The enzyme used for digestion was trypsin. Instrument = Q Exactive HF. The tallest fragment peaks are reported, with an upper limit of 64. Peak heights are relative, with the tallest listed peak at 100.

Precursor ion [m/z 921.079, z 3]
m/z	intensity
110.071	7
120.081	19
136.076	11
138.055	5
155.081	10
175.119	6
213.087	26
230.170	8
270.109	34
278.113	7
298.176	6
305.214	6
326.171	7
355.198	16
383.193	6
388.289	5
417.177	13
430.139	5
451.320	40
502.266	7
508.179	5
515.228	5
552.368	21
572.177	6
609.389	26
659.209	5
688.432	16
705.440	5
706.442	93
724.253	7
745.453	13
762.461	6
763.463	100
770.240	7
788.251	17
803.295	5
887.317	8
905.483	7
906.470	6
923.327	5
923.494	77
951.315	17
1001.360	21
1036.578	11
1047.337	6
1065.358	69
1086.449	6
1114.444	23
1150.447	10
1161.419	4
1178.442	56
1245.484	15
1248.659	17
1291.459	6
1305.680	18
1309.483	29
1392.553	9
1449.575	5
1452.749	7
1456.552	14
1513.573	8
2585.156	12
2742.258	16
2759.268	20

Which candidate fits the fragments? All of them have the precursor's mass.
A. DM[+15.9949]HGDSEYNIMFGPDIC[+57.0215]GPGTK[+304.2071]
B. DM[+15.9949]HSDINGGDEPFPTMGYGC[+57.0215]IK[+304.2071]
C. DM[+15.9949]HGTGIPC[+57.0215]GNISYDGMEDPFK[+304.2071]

A. Number of matched b and y ions: 19 for A, 1 for B and 1 for C.

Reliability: probable, 95%
Assignments: {"y5": 763.463, "y4": 706.442, "y6": 923.494, "b9": 1065.358, "b10": 1178.442, "y1": 451.320, "int. GPD": 270.109, "b11": 1309.483, "y3": 609.389, "int. PD": 213.087, "b10-CH4SO": 1114.444, "b9-CH4SO": 1001.360, "y2": 552.368, "immonium F": 120.081, "y10": 1305.680, "y9": 1248.659, "b7": 788.251, "b8": 951.315, "y4-H2O": 688.432, "b11-CH4SO": 1245.484, "b12": 1456.552, "y5-H2O": 745.453, "int. FGPD": 417.177, "immonium Y": 136.076, "y7": 1036.578, "int. GP": 155.081, "a10": 1150.447, "b12-CH4SO": 1392.553, "b13": 1513.573, "b8-CH4SO": 887.317, "immonium H": 110.071, "b7-H2O": 770.240, "int. PDI": 326.171, "b7-CH4SO": 724.253, "y11": 1452.749, "int. YN": 278.113, "y6-H2O": 905.483, "b5": 572.177, "y6-NH3": 906.470, "int. GPDI": 383.193, "intact tag": 305.214, "b13-CH4SO": 1449.575, "b5-CH4SO": 508.179, "b6": 659.209, "b10-NH3": 1161.419}